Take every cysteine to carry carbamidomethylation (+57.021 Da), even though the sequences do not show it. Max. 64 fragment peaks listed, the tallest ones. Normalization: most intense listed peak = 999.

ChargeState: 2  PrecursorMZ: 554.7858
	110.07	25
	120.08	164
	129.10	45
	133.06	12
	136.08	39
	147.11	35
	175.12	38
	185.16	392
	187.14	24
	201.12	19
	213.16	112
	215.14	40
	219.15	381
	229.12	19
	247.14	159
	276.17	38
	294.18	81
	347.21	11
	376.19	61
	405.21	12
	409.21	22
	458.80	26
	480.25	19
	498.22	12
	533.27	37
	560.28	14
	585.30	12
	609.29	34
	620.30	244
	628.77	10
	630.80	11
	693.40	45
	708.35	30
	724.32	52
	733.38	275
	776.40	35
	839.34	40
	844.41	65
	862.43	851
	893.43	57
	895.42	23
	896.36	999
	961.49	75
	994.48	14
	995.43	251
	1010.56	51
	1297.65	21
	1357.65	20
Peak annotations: 175.12 -> y1 | 276.17 -> y2 | 405.21 -> y3 | 533.27 -> y4 | 620.30 -> y5 | 733.38 -> y6 | 862.43 -> y7 | 961.49 -> y8 | 247.14 -> b2 | 376.19 -> b3 | 844.41 -> y7-H2O | 219.15 -> a2 | 201.12 -> LS internal | 229.12 -> VE internal | 120.08 -> Imm-F
Interpretation: FVELSQETR [firm, 99%]
Formula: C48H77N13O17
Monoisotopic mass: 1107.5560 Da
Precursor mass error: +0.9 ppm
Matched intensity: 48%
Cleavages seen: 8 of 8
Species: Homo sapiens
Order not shown by the fragments: none

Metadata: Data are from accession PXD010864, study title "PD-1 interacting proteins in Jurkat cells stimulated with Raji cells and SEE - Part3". Source species: Homo sapiens. The sample: strain: Jurkat T cells with Raji B cells; material: cell lysate; extract: Strep-Tactin affinity purification of PD-1 complexes. Digestion: trypsin. For these measurements the instrument was Orbitrap Fusion Lumos. Peaks come from MaxQuant's processed lists, in which most multiply charged fragments are given as 1+.